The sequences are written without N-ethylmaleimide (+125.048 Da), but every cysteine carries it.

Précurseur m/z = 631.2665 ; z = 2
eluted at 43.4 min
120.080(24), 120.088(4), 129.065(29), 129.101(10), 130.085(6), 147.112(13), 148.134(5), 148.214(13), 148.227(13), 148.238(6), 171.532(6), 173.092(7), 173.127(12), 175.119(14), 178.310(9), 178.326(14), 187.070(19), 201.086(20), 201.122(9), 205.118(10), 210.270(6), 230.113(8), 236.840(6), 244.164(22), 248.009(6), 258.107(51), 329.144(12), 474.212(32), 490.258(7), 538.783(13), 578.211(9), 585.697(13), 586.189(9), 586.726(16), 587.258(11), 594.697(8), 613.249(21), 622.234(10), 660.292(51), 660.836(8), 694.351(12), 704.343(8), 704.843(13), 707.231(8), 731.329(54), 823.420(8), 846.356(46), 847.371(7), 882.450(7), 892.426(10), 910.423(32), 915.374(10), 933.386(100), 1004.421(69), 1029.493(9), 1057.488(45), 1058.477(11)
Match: AGEASDAWCAR
Confidence in the match: 0.99
Could also be: -
PTMs: only the fixed ones
Chemical formula: C52H76N16O19S
Calculated monoisotopic mass: 1260.5193 Da
Mass error: -0.7 ppm
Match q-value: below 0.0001
Species: Rhodotorula toruloides
Order not shown by the fragments: A1-G2, C9-A10
Peaks accounted for:
y7 933.386
y8 1004.421
y5 731.329
b3 258.107
y4 660.292
y6 846.356
y3 474.212
b2 129.065
int EA 201.086
int GE 187.070
y1 175.119
b4 329.144
y7-H2O 915.374
a3 230.113
int EA-CO 173.092

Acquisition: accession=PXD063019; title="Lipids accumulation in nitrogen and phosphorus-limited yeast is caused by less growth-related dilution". The study's record names Yarrowia lipolytica and Rhodotorula toruloides. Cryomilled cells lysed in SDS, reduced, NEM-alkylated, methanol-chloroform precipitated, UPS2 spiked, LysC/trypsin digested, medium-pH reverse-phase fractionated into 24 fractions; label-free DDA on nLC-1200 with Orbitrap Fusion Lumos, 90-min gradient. Sample conditions: strain: IFO0880; material: cells; method: label-free data-dependent acquisition, Orbitrap Fusion Lumos. Digestion protease: trypsin. The spectra were recorded with HCD fragmentation.